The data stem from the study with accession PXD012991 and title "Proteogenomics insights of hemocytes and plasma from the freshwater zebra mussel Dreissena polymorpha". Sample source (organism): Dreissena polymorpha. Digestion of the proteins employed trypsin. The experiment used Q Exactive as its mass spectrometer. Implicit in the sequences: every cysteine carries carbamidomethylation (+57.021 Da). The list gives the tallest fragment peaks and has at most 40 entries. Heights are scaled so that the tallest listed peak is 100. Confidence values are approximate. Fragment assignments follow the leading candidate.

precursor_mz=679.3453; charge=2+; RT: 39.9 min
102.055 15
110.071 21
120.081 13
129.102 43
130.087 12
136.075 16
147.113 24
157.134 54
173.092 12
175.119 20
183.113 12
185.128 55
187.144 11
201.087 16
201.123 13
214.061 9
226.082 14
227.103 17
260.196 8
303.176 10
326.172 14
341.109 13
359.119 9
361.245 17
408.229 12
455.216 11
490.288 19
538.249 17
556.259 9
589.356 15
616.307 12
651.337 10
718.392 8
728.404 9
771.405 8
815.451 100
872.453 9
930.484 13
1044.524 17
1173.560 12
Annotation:
E immonium: 102.055
y1-H2O: 129.102
y1-NH3: 130.087
y1: 147.113
a2: 157.134
int(AE-CO): 173.092
b2: 185.128
int(AE): 201.087
int(PE): 227.103
y2: 260.196
int(PEV): 326.172
int(END-H2O): 341.109
int(END): 359.119
y3: 361.245
y7(2+): 408.229
int(PEVE): 455.216
y4: 490.288
int(PEVET): 556.259
y5: 589.356
y6: 718.392
y7: 815.451
y8: 930.484
y9: 1044.524
y10: 1173.560
Match: LAENDPEVETIK (confident)
Mods: none | Formula: C58H96N14O23 | Theoretical neutral mass: 1356.6773 Da | Explained intensity: 72% | Cleavages seen: 10 of 11 | Observed mass: 1356.676 Da | Order not fixed by the main ion series: L1-A2